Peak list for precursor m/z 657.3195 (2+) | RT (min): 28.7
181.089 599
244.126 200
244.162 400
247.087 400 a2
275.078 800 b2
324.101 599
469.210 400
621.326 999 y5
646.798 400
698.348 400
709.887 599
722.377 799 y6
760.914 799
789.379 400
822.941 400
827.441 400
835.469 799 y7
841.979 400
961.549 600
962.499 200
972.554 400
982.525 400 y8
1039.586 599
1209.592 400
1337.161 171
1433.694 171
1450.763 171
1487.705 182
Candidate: NC[Carbamidomethyl]GFLTGIEFR - 99%
Molecular formula: C58H88N16O17S | Share of listed intensity explained: 32% | Backbone bonds with an ion: 5 of 10 | Residues whose order the peaks leave open: N1-C2, G7-R11

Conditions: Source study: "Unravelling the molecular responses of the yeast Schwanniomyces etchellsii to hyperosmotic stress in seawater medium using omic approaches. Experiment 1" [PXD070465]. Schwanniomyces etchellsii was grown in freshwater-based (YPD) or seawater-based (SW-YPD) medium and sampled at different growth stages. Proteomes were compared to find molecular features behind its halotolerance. Sample conditions: organism: Schwanniomyces etchellsii; strain: CECT 11406; material: yeast cells. Cleavage enzyme: trypsin. Measurements were performed with TripleTOF 6600+ as the instrument.